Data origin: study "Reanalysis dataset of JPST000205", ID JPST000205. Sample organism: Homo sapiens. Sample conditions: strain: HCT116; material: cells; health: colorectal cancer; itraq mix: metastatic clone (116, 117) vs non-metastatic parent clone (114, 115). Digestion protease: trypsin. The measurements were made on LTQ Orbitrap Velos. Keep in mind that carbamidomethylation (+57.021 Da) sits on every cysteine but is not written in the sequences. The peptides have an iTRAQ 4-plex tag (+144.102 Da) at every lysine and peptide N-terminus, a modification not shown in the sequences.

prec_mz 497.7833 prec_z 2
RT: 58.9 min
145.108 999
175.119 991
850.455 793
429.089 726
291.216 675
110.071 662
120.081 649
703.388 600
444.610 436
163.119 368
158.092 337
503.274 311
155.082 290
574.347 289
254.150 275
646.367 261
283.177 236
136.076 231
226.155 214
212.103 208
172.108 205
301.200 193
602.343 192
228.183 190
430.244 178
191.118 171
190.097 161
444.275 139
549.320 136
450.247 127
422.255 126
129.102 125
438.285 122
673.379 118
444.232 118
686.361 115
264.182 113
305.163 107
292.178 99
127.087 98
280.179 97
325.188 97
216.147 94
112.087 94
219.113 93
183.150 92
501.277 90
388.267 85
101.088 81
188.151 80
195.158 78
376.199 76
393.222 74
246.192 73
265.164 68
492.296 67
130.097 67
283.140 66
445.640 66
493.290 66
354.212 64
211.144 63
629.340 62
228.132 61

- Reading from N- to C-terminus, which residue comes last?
  That is arginine (R).

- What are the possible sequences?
  FGPGVAFR
Probability: 99%

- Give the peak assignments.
  m/z 175.119: y1
m/z 393.222: y3
m/z 492.296: y4
m/z 549.320: y5
m/z 646.367: y6
m/z 703.388: y7
m/z 292.178: b1
m/z 503.274: b4
m/z 602.343: b5
m/z 673.379: b6
m/z 158.092: y1-NH3
m/z 305.163: y2-NH3
m/z 376.199: y3-NH3
m/z 629.340: y6-NH3
m/z 686.361: y7-NH3
m/z 264.182: a1
m/z 574.347: a5
m/z 212.103: int(GPG)
m/z 228.132: int(GVA)
m/z 254.150: int(PGV)
m/z 325.188: int(PGVA)
m/z 112.087: imm(R-NH3)
m/z 120.081: imm(F)
m/z 145.108: tag ion

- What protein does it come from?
  Keratin, type I cytoskeletal 19 (KRT19, P08727), residues 25 to 32.

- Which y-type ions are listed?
  y1, y3, y4, y5, y6 and y7.

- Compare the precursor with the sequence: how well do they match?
  Calc. m/z 497.7832, error +0.3 ppm.